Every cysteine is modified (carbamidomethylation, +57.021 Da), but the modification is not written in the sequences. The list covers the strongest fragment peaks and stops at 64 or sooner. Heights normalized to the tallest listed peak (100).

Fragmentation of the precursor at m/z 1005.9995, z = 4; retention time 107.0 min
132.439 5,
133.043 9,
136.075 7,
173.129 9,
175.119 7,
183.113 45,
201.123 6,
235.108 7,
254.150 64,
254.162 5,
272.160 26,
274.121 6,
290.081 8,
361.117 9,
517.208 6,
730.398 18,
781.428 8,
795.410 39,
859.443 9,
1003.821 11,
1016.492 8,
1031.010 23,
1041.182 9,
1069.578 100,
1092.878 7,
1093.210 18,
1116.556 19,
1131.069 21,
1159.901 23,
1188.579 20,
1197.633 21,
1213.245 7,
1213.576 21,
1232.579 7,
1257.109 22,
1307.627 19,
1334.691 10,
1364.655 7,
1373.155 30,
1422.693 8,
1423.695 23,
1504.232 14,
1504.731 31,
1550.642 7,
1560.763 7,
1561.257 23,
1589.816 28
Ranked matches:
1. ISALCEAGVIYVMTHDSIGLGEDGPTHQPIEHLASFR (very strong)
Mass error: +4.5 ppm
From protein: transketolase (KK1_031309, A0A151RWZ7)
Protein's organism: Cajanus cajan
Precursor neutral mass: 4019.969 Da
Residues whose order the peaks leave open: I1-S2, L4-E6, G8-V9, S17-I18, G19-D23, G24-T26, P29-I30, H32-F36
Fragment annotation: 133.043 is imm(C(cam)), 136.075 is imm(Y), 173.129 is a2, 175.119 is y1, 183.113 is b2-18, 201.123 is b2, 235.108 is SF internal, 254.150 is b3-18, 272.160 is b3, 274.121 is LC internal, 290.081 is CE internal, 361.117 is CEA internal, 730.398 is y6, 795.410 is y14(2+), 859.443 is y7, 1031.010 is y19(2+), 1069.578 is y9, 1092.878 is y30(3+), 1093.210 is y30(3+) M+1, 1116.556 is y31(3+), 1131.069 is y21(2+), 1188.579 is y22(2+), 1197.633 is y10, 1257.109 is y23(2+), 1307.627 is y24(2+), 1334.691 is y11, 1364.655 is y25-17(2+), 1373.155 is y25(2+), 1422.693 is y26(2+), 1504.232 is y27(2+), 1504.731 is y27(2+) M+1, 1560.763 is y28(2+), 1561.257 is y28(2+) M+1, 1589.816 is y14

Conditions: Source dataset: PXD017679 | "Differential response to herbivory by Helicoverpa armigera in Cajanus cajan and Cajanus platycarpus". Biological source: Cajanus cajan. Sample conditions: material: leaf. The proteins had been digested by trypsin. Recorded on Q Exactive HF.